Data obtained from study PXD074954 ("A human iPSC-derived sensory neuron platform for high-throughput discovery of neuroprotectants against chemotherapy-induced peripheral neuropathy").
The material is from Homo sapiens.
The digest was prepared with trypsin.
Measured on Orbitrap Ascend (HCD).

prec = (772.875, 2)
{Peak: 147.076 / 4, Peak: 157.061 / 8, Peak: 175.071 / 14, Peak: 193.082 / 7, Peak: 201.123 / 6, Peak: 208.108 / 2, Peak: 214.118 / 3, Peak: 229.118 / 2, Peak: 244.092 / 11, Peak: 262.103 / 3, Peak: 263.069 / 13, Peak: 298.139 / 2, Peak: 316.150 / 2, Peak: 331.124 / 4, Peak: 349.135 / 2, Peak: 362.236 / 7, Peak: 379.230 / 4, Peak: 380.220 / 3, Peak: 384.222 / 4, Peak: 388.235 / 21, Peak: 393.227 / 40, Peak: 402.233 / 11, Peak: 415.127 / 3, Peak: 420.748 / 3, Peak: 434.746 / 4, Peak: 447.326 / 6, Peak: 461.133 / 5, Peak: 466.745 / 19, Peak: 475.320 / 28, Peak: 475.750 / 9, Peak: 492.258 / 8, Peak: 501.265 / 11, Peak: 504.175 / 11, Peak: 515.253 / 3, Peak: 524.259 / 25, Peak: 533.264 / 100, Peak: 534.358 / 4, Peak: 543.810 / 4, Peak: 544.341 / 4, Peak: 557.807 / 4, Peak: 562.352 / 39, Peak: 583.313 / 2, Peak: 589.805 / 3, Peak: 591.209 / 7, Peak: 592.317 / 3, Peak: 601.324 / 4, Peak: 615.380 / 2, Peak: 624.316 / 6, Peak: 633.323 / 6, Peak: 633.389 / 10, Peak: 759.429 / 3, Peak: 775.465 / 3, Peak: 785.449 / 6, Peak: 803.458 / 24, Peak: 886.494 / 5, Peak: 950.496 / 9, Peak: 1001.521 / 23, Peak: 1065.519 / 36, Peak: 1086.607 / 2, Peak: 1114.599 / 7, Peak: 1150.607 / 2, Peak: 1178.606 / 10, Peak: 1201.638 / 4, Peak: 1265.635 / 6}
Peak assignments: b3 = 562.352, b8 = 1065.519, b2 = 475.320, b6 = 803.458, b8-CH4SO = 1001.521, y2-H2O = 175.071, b4 = 633.389, b9 = 1178.606, b7 = 950.496, b1 = 362.236, y2 = 193.082, b9-CH4SO = 1114.599, b6-H2O = 785.449, a2 = 447.326, b10 = 1265.635, b7-CH4SO = 886.494, b3-H2O = 544.341, b10-CH4SO = 1201.638, a3 = 534.358, y3-H2O = 262.103, a6 = 775.465, DLS-H2O internal = 298.139, a9 = 1150.607, y4-H2O = 349.135, b4-H2O = 615.380, DLS internal = 316.150
Plausible peptides:
1. [TMTpro]-GLSAS[Dehydrated]TM[Oxidation]DLSSSS (prob. 55%)
2. [TMTpro]-GLSAST[Dehydrated]M[Oxidation]DLSSSS (prob. 30%)
These differ only in where the modification sits.
Protein match: Kinesin light chain 4 (KLC4, Q9NSK0) | Location: 607-619